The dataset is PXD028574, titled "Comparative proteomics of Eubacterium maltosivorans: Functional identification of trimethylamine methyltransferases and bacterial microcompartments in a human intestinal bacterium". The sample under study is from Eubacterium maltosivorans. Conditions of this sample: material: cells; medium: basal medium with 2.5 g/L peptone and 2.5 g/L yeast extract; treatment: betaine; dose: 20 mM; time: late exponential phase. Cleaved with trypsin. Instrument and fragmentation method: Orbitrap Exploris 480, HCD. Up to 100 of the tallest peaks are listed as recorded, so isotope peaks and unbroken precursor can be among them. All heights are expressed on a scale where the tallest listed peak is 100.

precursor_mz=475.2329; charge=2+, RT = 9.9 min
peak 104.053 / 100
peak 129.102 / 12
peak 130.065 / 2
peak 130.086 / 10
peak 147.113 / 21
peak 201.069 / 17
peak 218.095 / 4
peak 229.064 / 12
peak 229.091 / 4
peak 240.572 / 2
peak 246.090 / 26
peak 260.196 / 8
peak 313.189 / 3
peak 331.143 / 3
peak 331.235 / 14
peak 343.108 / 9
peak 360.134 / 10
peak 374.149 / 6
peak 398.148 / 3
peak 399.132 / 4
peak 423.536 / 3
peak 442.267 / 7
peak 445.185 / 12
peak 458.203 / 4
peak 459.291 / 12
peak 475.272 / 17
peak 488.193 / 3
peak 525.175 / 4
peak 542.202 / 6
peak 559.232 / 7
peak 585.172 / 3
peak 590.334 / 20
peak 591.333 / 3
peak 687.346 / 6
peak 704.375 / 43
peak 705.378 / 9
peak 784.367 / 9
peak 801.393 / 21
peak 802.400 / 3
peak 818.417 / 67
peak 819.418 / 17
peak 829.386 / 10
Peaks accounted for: 104.053 imm M, 818.417 y7, 704.375 y6, 246.090 b2, 801.393 y7-17, 147.113 y1, 590.334 y5, 819.418 y7 iso1, 331.235 y3, 459.291 y4, 129.102 y1-18, 229.064 b2-17, 445.185 int NMQA, 360.134 b3, 130.086 y1-17, 705.378 y6 iso1, 343.108 b3-17, 260.196 y2, 442.267 y4-17, 687.346 y6-17, 374.149 int NMQ, 218.095 a2, 229.091 int NN, 591.333 y5 iso1, 331.143 int MQA, 802.400 y7-17 iso1, 313.189 int QAL, 488.193 int NNMQ
Peptide: MNNMQALK (0.99)
Mods: none; Chemical formula: C38H68N12O12S2; Theoretical neutral mass: 948.4521 Da; Mass error: -0.9 ppm; Explained intensity: 84%; Bonds covered: 7 of 7; Protein match: Transglutaminase (CPZ25_007980, A0A4P9C6Z5); Protein positions: 1-8; Order not fixed by the main ion series: none